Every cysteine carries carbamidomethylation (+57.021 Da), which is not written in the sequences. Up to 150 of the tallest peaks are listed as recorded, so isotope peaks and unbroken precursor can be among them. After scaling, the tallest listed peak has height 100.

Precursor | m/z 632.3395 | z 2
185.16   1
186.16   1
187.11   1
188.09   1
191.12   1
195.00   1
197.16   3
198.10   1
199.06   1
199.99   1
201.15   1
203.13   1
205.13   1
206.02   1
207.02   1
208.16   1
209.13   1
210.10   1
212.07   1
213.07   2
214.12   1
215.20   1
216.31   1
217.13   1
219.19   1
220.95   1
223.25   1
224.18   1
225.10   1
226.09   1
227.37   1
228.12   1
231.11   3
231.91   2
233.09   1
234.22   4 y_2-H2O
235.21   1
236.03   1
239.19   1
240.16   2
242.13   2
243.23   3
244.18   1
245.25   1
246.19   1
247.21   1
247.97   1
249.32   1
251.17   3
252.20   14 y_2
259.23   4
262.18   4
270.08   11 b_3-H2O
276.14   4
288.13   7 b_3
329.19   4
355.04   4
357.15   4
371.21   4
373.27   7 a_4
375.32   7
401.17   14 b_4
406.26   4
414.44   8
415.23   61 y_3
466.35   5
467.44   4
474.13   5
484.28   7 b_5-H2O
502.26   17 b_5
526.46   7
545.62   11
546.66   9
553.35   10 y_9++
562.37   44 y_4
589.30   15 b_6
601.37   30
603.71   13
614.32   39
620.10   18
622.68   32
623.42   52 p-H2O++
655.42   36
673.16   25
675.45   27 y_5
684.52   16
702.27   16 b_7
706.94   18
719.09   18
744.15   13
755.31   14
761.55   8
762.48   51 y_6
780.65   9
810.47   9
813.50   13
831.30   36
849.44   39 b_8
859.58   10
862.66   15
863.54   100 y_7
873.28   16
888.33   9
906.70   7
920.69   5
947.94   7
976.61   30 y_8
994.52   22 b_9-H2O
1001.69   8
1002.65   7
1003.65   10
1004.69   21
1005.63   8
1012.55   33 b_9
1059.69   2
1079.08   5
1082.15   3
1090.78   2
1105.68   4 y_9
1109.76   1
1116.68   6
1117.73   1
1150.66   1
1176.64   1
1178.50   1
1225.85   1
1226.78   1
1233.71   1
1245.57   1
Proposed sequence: GTEITSIFYPK(+8.01) (0.99)
Mods: a heavy SILAC label on K11
Theoretical neutral mass: 1262.6638 Da
Mass error: +0.5 ppm
Bond coverage: 8 of 10
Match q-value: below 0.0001
Protein match: nitric oxide dioxygenase (NWMN_0175, A0A0H3K6G1)
Taxon: Staphylococcus aureus
Precursor neutral mass: 1262.664 Da
Residues the ladder does not order: G1-T2, P10-K11

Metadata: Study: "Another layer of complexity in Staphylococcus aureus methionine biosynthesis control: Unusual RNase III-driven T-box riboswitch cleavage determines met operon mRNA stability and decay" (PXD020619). Species: Staphylococcus aureus subsp. aureus str. Newman. Experimental condition: strain: Newman; material: cells; medium: chemically defined medium without methionine; treatment: methionine addition after methionine deprivation; dose: 10 mM methionine. The protease here was trypsin. Fragment tolerance: 0.5 m/z.